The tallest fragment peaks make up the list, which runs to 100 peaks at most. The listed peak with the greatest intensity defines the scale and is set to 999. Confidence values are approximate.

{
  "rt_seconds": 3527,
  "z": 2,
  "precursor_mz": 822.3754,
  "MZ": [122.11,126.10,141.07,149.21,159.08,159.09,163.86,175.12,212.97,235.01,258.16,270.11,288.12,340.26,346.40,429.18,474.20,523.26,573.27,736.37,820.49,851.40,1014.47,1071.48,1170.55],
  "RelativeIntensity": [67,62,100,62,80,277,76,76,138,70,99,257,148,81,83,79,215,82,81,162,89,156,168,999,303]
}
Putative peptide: GTEWVGYDNVNSFR
How sure: near certain
Modified residues: none; Molecular formula: C73H102N20O24; Mass error: -0.8 ppm; Intensity explained: 77%; Bonds covered: 9 of 13; Protein match: Acidic mammalian chitinase (CHIA, Q95M17); Observed mass: 1642.736 Da
Annotation: 141.07 b2-H2O; 159.08 b2; 159.09 Imm-W; 175.12 y1; 270.11 b3-H2O; 288.12 b3; 474.20 b4; 523.26 y4; 573.27 b5; 736.37 y6; 851.40 y7; 1014.47 y8; 1071.48 y9; 1170.55 y10

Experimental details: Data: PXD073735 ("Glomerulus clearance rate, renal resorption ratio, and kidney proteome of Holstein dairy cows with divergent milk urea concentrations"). Material from Bos taurus was analysed. Sample details: strain: German Holstein; material: kidney cortex and medulla; medium: total mixed ration, 15% crude protein. Proteins were digested with trypsin. Mass spectrometer: Q Exactive HF.